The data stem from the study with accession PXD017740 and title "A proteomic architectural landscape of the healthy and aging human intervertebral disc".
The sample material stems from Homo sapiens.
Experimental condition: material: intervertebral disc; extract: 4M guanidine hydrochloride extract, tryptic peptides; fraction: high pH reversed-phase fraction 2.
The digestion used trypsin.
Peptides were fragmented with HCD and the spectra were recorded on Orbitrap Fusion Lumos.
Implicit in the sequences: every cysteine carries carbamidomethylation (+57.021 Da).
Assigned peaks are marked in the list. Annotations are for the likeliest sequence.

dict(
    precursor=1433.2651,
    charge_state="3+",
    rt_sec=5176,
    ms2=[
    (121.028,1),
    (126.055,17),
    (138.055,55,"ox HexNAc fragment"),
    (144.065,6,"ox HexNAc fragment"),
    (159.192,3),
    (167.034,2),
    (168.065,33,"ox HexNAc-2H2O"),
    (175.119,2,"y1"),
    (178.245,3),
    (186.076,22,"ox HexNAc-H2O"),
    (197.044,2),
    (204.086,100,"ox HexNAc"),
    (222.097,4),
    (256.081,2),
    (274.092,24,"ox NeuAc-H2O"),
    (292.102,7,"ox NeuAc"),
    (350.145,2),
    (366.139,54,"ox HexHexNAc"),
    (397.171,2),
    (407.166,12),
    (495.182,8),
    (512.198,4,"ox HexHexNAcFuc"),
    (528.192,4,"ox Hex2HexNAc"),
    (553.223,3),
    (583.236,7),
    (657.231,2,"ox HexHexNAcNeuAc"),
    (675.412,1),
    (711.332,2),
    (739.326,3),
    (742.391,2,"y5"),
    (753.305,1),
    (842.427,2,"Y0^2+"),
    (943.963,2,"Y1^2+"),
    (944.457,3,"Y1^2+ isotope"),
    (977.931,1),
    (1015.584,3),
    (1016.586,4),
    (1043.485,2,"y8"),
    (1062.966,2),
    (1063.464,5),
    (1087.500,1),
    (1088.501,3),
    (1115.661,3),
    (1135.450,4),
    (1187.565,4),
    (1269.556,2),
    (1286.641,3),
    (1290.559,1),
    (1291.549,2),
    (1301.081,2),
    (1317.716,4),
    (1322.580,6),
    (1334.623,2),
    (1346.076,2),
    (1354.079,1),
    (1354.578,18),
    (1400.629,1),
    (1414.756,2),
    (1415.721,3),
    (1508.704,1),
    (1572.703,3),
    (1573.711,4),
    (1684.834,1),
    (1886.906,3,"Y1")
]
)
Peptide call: LANLTQGEDQYYLR plus an N-glycan near 2612 Da; its composition is open, taking the precursor as the M+2 isotope peak (prob. 0.90)